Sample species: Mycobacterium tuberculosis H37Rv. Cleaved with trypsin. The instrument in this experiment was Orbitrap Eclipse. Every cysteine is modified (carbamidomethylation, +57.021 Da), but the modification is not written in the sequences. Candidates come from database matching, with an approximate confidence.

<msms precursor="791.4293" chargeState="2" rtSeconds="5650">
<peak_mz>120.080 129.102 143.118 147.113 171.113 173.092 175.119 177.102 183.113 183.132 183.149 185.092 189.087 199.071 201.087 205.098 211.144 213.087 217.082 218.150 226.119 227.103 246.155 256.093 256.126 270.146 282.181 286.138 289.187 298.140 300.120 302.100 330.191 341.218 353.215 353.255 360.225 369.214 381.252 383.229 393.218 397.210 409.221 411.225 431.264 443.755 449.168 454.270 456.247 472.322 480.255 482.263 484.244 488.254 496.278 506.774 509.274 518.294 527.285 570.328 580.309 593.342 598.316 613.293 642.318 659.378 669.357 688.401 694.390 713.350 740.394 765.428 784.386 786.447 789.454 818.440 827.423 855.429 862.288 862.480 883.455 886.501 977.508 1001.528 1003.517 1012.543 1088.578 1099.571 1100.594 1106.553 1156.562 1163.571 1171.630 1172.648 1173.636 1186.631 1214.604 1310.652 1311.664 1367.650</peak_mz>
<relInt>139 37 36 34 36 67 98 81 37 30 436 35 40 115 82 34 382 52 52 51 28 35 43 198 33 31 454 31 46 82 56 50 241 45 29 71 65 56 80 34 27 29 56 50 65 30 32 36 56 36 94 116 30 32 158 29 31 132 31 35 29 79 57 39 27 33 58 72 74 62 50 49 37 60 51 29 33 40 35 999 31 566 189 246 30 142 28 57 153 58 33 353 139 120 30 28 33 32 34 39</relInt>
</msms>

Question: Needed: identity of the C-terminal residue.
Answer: K, that is, lysine.

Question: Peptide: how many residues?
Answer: It has 17 residues.

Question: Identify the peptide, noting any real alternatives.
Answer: AEPLAVDPTGLSAAAAK - firm

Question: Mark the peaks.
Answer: 129.102 [y1-H2O], 147.113 [y1], 173.092 [a2], 201.087 [b2], 218.150 [y2], 270.146 [a3], 282.181 [internal PLA], 286.138 [internal AVD], 289.187 [y3], 298.140 [b3], 360.225 [y4], 369.214 [internal PTGL], 381.252 [internal PLAV], 383.229 [a4], 393.218 [b4-H2O], 411.225 [b4], 431.264 [y5], 443.755 [y10 2+], 454.270 [a5], 456.247 [internal PTGLS], 482.263 [b5], 496.278 [internal PLAVD], 518.294 [y6], 527.285 [internal PTGLSA], 688.401 [y8], 789.454 [y9], 886.501 [y10], 1001.528 [y11], 1100.594 [y12], 1171.630 [y13]
Likely also present: DTGFGEDPATLAYAR, 2+, precursor 792.37. Ions: 175.119 [y1], 217.082 [b2], 246.155 [y2], 409.221 [y3], 480.255 [y4], 593.342 [y5], 694.390 [y6], 765.428 [y7], 862.480 [y8], 977.508 [y9], 1106.553 [y10], 1163.571 [y11]